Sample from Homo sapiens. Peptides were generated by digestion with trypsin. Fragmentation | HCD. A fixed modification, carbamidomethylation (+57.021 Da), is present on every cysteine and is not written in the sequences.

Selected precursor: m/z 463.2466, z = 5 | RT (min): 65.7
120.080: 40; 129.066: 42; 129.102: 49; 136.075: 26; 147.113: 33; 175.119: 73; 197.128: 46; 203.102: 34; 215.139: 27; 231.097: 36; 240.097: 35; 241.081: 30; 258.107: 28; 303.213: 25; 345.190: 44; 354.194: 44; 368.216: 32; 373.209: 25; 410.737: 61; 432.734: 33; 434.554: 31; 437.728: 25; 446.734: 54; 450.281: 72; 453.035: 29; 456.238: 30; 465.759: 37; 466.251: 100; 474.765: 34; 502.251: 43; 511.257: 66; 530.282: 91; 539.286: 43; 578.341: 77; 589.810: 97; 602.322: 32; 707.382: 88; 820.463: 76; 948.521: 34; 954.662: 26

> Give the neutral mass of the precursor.
2311.197 Da. Working: subtract the proton mass 1.00728 from the m/z, then multiply by 5.

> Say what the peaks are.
{"b(2)-18(2+)": 120.080, "y(1)": 175.119, "internal LT-18": 197.128, "internal TE-28": 203.102, "internal LT": 215.139, "internal TE": 231.097, "internal EQ-18": 240.097, "internal EQ": 258.107, "y(2)": 303.213, "y(5)-18(2+)": 345.190, "y(5)(2+)": 354.194, "b(7)-18(2+)": 373.209, "y(6)(2+)": 410.737, "b(8)-18(2+)": 437.728, "b(8)(2+)": 446.734, "y(3)": 450.281, "y(7)-18(2+)": 465.759, "y(7)-17(2+)": 466.251, "y(7)(2+)": 474.765, "b(9)-18(2+)": 502.251, "b(9)(2+)": 511.257, "y(8)-18(2+)": 530.282, "y(8)(2+)": 539.286, "y(4)": 578.341, "y(9)(2+)": 589.810, "y(5)": 707.382, "y(6)": 820.463, "y(7)": 948.521}

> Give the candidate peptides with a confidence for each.
1. QKHAQAVEELTEQLEQFKR	0.99